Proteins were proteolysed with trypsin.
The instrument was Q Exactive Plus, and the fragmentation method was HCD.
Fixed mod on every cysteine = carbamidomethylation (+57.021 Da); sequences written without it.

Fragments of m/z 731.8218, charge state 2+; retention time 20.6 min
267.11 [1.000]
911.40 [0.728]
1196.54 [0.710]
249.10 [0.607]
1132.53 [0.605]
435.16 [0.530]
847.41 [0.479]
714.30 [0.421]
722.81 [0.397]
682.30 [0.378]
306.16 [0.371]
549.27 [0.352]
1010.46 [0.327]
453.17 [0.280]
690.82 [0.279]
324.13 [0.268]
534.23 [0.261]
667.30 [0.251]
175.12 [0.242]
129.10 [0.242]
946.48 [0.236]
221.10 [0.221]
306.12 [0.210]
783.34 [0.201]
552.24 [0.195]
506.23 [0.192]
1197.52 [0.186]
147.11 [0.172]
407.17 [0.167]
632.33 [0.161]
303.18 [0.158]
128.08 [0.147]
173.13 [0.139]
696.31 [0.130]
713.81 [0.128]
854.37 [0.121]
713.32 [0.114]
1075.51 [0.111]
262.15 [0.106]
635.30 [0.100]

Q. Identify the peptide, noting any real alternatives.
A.
- EHGEVGASM(ox)PYNR, probability 99%

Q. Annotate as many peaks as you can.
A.
175.12	y1
249.10	b2-H2O
267.11	b2
306.12	b3-H2O
324.13	b3
435.16	b4-H2O
453.17	b4
534.23	b5-H2O
549.27	y4
552.24	b5
635.30	y12-CH4SO^2+
667.30	y12^2+
696.31	y5
722.81	p-H2O^2+
783.34	y6
847.41	y8-CH4SO
854.37	y7
911.40	y8
946.48	y9-CH4SO
1010.46	y9
1075.51	y10-CH4SO
1132.53	y11-CH4SO
1196.54	y11

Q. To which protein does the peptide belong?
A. Cytochrome b-c1 complex subunit 7 (AXG93_939s1360, A0A176VP82), residues 158 to 170; it is shared, with other genes numbering 1.